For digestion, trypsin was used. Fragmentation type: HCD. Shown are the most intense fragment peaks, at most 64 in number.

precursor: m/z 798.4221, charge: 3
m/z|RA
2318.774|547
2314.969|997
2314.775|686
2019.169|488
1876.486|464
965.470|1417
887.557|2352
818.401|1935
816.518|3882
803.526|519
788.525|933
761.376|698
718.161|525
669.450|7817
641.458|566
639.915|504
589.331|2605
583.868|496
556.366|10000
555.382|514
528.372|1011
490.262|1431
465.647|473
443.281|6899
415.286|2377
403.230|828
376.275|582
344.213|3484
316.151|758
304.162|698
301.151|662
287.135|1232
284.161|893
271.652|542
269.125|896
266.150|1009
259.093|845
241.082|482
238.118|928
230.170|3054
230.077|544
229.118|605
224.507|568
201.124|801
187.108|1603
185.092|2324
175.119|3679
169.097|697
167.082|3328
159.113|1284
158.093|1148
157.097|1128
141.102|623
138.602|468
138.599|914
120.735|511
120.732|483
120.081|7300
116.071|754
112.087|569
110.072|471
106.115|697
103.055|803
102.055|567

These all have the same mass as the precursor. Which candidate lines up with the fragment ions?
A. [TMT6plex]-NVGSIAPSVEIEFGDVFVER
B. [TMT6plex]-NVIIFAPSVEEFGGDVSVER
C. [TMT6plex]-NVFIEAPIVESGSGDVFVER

B, [TMT6plex]-NVIIFAPSVEEFGGDVSVER.

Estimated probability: 99%
Peak identities:
- imm(E), 102.06
- imm(R-NH3), 112.09
- imm(F), 120.08
- int. AP-CO, 141.10
- int. PS-CO, 157.10
- y1-NH3, 158.09
- int. SV-CO, 159.11
- int. PS-H2O, 167.08
- int. AP, 169.10
- y1, 175.12
- int. PS, 185.09
- int. SV, 187.11
- int. VE-CO, 201.12
- int. VE, 229.12
- int. GGD, 230.08
- whole tag, 230.17
- int. EE-H2O, 241.08
- int. EE, 259.09
- int. PSV-H2O, 266.15
- int. PSV, 284.16
- y2-NH3, 287.14
- y2, 304.16
- int. SVE, 316.15
- b1, 344.21
- y3, 403.23
- a2, 415.29
- b2, 443.28
- y4, 490.26
- a3, 528.37
- b3, 556.37
- y5, 589.33
- a4, 641.46
- b4, 669.45
- y7, 761.38
- a5, 788.53
- b5, 816.52
- y8, 818.40
- b6, 887.56
- y9, 965.47